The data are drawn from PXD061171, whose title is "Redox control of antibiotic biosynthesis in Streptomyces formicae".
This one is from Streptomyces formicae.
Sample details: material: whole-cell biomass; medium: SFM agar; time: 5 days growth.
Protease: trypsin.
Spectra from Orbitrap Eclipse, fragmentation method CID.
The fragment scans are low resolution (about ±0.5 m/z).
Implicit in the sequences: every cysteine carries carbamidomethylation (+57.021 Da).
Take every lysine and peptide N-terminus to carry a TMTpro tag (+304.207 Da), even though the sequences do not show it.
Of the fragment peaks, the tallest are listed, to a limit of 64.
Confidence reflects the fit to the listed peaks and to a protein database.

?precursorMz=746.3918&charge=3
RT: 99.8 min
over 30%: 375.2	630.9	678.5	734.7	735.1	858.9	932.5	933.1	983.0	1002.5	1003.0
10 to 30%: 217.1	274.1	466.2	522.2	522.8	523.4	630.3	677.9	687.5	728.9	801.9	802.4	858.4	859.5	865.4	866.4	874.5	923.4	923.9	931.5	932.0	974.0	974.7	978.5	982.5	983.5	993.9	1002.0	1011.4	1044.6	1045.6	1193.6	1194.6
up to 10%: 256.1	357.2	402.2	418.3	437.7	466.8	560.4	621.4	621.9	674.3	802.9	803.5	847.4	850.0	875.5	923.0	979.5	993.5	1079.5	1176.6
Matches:
* IAANEAGINTLDDLFTGPT (0.90)
Elemental formula: C92[13C]7H158N22[15N]2O34; Precursor error: -0.5 ppm; Share of listed intensity explained: 42%; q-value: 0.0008; From protein: Large ribosomal subunit protein uL10 (rplJ, A0A291QDV6); Position in protein: 59-77; Species: Streptomyces formicae; Observed mass: 2236.154 Da; Specificity: one end was not made by the enzyme; Order not shown by the fragments: E5-A6, P18-T19
Identified fragments:
m/z 858.9: b14(2+)
m/z 983.0: b16(2+)
m/z 375.2: y4
m/z 630.3: b10(2+)
m/z 677.9: b11-H2O(2+)
m/z 932.0: b15(2+)
m/z 1044.6: b8
m/z 522.2: y5
m/z 522.8: b8(2+)
m/z 931.5: b7
m/z 1045.6: b8+i
m/z 1002.0: b17-H2O(2+)
m/z 1193.6: y11
m/z 865.4: y8
m/z 874.5: b6
m/z 801.9: b13(2+)
m/z 978.5: y9
m/z 1011.4: b17(2+)
m/z 217.1: y2
m/z 274.1: y3
m/z 979.5: y9+i
m/z 1176.6: y11-NH3
m/z 923.0: b15-H2O(2+)
m/z 437.7: b6(2+)
m/z 418.3: b1
m/z 560.4: b3
m/z 674.3: b4
m/z 1079.5: y10
m/z 256.1: y3-H2O
m/z 847.4: y8-H2O
m/z 621.4: b10-H2O(2+)
m/z 875.5: b6+i
m/z 357.2: y4-H2O